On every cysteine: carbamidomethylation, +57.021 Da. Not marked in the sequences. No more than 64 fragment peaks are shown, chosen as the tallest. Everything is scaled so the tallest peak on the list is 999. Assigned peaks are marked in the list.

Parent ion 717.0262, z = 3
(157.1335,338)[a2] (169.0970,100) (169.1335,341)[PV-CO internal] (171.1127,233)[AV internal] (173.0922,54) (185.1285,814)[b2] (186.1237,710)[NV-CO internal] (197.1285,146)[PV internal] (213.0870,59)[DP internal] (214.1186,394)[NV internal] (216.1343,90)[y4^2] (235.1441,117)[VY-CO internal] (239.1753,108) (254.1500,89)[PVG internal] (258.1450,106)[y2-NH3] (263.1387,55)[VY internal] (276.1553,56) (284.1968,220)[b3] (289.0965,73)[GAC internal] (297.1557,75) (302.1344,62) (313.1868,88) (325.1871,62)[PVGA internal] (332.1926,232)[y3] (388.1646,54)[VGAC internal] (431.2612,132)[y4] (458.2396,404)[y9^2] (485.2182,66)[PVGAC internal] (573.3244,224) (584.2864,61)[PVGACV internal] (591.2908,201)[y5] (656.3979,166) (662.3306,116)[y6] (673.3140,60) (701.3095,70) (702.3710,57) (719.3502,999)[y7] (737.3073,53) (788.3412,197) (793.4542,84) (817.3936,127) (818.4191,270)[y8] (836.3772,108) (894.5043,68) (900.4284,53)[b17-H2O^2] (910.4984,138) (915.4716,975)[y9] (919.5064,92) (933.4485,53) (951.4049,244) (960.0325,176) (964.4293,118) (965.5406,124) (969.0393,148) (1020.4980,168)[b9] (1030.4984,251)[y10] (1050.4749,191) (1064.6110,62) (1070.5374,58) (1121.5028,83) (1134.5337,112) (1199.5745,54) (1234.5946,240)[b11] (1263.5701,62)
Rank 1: IAVYSKDENVDPVGACVGQK
Match confidence: high
Also possible: none
Monoisotopic mass: 2148.0521 Da
Backbone bonds with an ion: 11 of 19
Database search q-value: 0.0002
From protein: Transcription termination/antitermination protein NusA (nusA, A3DE47)
Position in protein: 235-254
Species: Acetivibrio thermocellus
Measured neutral mass: 2148.057 Da
Order not fixed by the main ion series: I1-A2, Y4-N9, G18-K20

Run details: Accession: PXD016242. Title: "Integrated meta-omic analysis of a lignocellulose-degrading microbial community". Proteolysis: trypsin. Note that the data were acquired on Q Exactive with HCD fragmentation.